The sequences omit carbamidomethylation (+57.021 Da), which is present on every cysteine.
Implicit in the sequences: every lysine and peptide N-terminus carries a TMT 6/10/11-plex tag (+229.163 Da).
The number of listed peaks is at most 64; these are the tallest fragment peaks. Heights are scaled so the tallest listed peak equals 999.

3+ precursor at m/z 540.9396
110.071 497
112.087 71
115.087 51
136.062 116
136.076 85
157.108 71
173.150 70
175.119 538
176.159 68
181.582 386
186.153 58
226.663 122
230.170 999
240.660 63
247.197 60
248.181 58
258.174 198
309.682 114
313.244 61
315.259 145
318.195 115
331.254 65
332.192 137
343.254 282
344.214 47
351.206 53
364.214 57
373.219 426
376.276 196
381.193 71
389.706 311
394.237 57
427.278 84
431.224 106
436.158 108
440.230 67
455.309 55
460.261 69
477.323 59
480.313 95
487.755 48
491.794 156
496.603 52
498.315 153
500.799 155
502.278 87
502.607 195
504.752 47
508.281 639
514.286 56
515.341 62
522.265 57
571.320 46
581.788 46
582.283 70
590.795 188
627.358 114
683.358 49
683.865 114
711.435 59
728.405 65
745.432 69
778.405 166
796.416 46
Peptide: LHS(ph)NDTEALRR, probability 0.99
PTMs: phosphorylation on S3
Chemical formula: C61[13C]4H111N21[15N]O24P
Monoisotopic mass: 1619.7984 Da
Mass error: -0.9 ppm
Bond coverage: 6 of 10
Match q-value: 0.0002
Taxon: Plasmodium falciparum
Residues whose order the peaks leave open: N4-D5, T6-E7, A8-R10
Fragment assignments: 110.07 immonium H, 112.09 immonium R-NH3, 157.11 y1-H2O, 175.12 y1, 230.17 intact tag, 240.66 b2^2+, 258.17 y4^2+, 315.26 a1, 332.19 b4-H3PO4^2+, 343.25 b1, 364.21 y6-H2O^2+, 373.22 y6^2+, 389.71 b5-H3PO4^2+, 427.28 y3-NH3, 440.23 b6-H3PO4^2+, 480.31 b2, 487.76 y8^2+, 498.32 y4-NH3, 504.75 b7-H3PO4^2+, 508.28 precursor-H3PO4^3+, 515.34 y4, 522.27 y9-H3PO4^2+, 590.80 y10-H3PO4^2+, 627.36 y5-NH3, 728.41 y6-NH3, 745.43 y6, 778.41 b5-H3PO4

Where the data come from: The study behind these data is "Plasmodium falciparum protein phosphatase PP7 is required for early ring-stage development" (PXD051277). The origin of the sample is Plasmodium falciparum 3D7. Recorded for this sample: strain: 3D7 DiCre PP7-HA:loxP; material: schizonts (saponin-lysed parasite pellet); medium: RPMI 1640 with Albumax II in human erythrocytes; extract: SMOAC phosphopeptide enrichment, basic reversed-phase fractionation; tmt channels: vehicle (DMSO) vs rapamycin-induced PP7 disruption, 5 each; fraction: fraction 4. Cleavage enzyme: trypsin. Spectra were recorded on Orbitrap Eclipse using HCD fragmentation.